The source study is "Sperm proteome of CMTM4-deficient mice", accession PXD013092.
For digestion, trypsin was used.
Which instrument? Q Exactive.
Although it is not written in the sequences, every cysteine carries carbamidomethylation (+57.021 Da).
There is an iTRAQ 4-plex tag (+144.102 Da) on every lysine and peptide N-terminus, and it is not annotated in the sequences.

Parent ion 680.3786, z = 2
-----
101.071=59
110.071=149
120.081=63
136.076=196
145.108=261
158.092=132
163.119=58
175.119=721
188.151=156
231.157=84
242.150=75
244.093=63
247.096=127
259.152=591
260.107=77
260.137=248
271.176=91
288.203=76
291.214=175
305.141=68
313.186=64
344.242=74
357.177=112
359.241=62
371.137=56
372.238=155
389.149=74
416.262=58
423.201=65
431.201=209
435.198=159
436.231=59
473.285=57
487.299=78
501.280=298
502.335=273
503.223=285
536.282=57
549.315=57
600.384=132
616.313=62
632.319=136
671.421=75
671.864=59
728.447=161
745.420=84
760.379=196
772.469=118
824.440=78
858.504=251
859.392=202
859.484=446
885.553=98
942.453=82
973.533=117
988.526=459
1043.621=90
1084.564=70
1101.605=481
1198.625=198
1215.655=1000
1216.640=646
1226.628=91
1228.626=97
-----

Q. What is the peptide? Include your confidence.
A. NIEMQLQAIR (99%)

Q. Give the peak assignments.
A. 175.119: y1, 259.152: b1, 1101.605: y9, 988.526: y8, 859.484: y7, 501.280: b3, 145.108: cleaved tag, 760.379: b5, 728.447: y6, 372.238: b2, 632.319: b4, 600.384: y5, 158.092: y1-NH3, 271.176: y2-NH3, 231.157: a1, 487.299: y4, 260.107: int MQ, 288.203: y2, 242.150: int QL, 344.242: a2, 389.149: int EMQ, 313.186: int LQA, 359.241: y3, 671.864: prec-NH3^2, 101.071: Imm-Q, 473.285: a3, 371.137: int EMQ-H2O

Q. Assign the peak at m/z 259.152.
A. m/z 259.152 is identified as b1, representing the first residue (N), charge 1+.

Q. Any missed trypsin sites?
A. No missed sites.

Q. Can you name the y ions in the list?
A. y1, y2, y3, y4, y5, y6, y7, y8 and y9.